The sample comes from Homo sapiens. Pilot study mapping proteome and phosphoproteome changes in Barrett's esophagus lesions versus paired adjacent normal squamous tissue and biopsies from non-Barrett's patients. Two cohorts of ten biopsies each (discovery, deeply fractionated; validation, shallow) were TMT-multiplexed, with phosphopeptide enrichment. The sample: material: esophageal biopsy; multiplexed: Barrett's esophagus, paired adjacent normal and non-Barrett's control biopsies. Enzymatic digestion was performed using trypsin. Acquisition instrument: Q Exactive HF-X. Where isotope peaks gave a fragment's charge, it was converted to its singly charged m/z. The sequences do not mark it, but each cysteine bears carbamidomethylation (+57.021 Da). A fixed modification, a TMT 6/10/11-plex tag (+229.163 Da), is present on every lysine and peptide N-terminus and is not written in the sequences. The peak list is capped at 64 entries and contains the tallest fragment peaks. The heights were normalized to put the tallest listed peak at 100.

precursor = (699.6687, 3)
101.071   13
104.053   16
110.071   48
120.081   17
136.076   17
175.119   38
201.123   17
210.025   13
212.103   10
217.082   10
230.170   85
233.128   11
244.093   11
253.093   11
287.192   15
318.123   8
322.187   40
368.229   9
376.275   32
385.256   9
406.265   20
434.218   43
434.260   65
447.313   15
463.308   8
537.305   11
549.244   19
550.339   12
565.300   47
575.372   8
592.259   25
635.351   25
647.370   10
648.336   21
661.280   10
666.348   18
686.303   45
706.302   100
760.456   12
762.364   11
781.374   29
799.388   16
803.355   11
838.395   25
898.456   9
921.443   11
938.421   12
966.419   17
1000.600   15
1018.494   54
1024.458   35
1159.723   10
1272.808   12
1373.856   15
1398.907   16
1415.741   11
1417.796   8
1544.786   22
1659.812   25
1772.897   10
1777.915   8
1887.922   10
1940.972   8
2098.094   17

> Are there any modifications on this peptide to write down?
No.

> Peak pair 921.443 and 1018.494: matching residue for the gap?
The interval measures 97.051 and matches proline (P), residue mass 97.053.

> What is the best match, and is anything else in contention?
{"SCDNPYIPNGDYSPLR": "very high, 99%"}

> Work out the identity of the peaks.
immonium Y (136.076); y(1) (175.119); whole tag (230.170); y(3)-NH3 (368.229); y(3) (385.256); b(3) (592.259); y(5) (635.351); b(4) (706.302); b(5) (803.355); y(8) (921.443); a(6) (938.421); b(6) (966.419); y(9) (1018.494)

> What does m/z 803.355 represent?
The signal at m/z 803.355 corresponds to b(5), namely the first 5 residues (SCDNP), charge 1+.

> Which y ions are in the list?
y1, y3, y5, y8 and y9.

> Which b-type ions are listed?
b3, b4, b5 and b6.